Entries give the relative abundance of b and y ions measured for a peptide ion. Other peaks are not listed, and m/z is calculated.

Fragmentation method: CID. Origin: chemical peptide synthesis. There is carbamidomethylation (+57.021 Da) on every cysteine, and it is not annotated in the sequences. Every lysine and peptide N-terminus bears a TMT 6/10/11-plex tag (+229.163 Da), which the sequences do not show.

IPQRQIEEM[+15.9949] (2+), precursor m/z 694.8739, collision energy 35
343.2543: 550 [b1+]
547.8296: 300 [b7++]
612.3509: 600 [b8++]
665.2811: 50 [y5+]
1046.4935: 1000 [y8+]

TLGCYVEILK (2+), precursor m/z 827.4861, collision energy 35
331.2179: 380 [b1+]
376.2757: 990 [y1+]
415.7811: 40 [y5++]
444.3019: 260 [b2+]
489.3598: 750 [y2+]
501.3234: 160 [b3+]
577.3281: 30 [y7++]
602.4438: 800 [y3+]
605.8388: 10 [y8++]
661.3541: 490 [b4+]
662.3808: 90 [y9++]
731.4865: 710 [y4+]
830.5549: 30 [y5+]
923.4858: 640 [b6+]
993.6182: 400 [y6+]
1052.5284: 1000 [b7+]
1153.6488: 280 [y7+]
1165.6124: 850 [b8+]
1210.6703: 820 [y8+]
1278.6965: 980 [b9+]
1323.7544: 470 [y9+]

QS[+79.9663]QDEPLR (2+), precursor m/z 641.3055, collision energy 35
288.2030: 30 [y2+]
358.2288: 70 [b1+]
379.1956: 10 [y6++]
385.2558: 470 [y3+]
462.6948: 10 [y7++]
514.2984: 1000 [y4+]
525.2272: 70 [b2+]
629.3253: 110 [y5+]
653.2857: 30 [b3+]
757.3839: 220 [y6+]
768.3127: 530 [b4+]
897.3553: 270 [b5+]
924.3823: 40 [y7+]
994.4080: 30 [b6+]
1107.4921: 100 [b7+]